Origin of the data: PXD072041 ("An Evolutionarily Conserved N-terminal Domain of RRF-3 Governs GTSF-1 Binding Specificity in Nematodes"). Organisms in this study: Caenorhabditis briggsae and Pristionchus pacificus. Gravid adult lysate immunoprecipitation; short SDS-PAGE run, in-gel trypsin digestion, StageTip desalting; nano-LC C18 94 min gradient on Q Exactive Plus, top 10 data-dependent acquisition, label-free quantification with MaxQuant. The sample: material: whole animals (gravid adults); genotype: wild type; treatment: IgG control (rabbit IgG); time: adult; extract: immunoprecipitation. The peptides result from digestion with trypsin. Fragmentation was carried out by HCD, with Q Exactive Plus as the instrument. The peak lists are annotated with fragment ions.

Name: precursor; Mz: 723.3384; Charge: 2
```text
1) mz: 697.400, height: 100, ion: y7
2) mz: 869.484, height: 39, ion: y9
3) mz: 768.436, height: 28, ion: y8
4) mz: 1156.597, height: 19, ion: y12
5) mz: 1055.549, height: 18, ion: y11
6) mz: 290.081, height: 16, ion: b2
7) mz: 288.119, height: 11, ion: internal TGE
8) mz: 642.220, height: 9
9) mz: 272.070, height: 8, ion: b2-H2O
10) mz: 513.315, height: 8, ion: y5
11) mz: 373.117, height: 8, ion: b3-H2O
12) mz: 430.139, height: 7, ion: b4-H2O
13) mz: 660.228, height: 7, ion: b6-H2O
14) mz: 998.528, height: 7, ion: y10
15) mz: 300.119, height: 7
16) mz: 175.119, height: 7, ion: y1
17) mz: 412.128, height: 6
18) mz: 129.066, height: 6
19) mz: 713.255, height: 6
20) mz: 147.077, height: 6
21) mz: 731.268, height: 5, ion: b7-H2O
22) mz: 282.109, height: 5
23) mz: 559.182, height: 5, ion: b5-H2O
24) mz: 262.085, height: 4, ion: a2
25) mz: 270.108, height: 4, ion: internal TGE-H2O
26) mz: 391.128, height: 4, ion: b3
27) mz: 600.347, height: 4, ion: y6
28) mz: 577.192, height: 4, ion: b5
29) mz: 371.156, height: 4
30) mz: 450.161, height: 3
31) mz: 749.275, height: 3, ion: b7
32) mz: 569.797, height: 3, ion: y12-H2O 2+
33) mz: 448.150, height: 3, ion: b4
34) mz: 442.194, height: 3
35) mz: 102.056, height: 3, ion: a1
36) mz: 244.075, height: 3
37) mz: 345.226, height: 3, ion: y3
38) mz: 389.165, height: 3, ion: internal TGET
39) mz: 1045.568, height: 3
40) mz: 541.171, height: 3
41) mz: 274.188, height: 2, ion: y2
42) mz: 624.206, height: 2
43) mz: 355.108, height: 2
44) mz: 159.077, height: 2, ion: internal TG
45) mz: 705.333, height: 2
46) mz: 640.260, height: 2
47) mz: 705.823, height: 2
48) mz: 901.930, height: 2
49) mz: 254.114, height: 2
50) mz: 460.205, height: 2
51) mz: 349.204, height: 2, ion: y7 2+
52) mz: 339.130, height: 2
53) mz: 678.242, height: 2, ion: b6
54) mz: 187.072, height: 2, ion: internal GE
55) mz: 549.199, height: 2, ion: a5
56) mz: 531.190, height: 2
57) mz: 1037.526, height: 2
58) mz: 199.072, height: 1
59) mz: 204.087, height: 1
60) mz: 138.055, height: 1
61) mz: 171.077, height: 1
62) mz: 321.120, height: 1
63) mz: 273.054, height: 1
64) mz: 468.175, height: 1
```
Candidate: EC[Carbamidomethyl]TGETAPSPAAVR
Probability: 0.99
Calculated mass: 1444.6616 Da
Precursor error: +0.4 ppm
Cleavages seen: 11 of 13
Species: Pristionchus pacificus
Observed mass: 1444.662 Da
Stretches of unproven order: E1-C2, P10-A11